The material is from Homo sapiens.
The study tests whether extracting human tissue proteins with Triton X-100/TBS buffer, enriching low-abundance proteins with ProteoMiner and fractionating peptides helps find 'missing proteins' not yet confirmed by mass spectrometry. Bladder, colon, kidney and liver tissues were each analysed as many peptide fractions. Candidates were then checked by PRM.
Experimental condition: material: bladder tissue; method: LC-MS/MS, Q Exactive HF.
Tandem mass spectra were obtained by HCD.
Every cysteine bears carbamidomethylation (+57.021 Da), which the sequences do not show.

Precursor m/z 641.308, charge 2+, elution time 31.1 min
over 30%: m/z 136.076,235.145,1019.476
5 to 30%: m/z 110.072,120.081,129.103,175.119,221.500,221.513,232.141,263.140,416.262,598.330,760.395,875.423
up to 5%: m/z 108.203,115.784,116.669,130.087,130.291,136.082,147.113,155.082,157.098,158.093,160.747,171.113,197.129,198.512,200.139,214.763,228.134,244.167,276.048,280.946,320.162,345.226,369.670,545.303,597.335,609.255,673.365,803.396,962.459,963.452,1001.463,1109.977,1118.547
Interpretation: YVGSDSQEALGR 99%
Molecular formula: C53H84N16O21
Explained intensity: 78%
Backbone bonds with an ion: 11 of 11
Protein match: Biotin--protein ligase (HLCS, P50747)
Protein positions: 167-178
Measured neutral mass: 1280.601 Da
Residues whose order the peaks leave open: none
Marked peaks: 129.103 = internal VG-28, 136.076 = immonium Y, 157.098 = internal VG, 158.093 = y1-17, 171.113 = internal LG, 175.119 = y1, 232.141 = y2, 235.145 = a2, 263.140 = b2, 320.162 = b3, 345.226 = y3, 416.262 = y4, 545.303 = y5, 609.255 = b6, 673.365 = y6, 760.395 = y7, 875.423 = y8, 962.459 = y9, 1001.463 = y10-18, 1019.476 = y10, 1118.547 = y11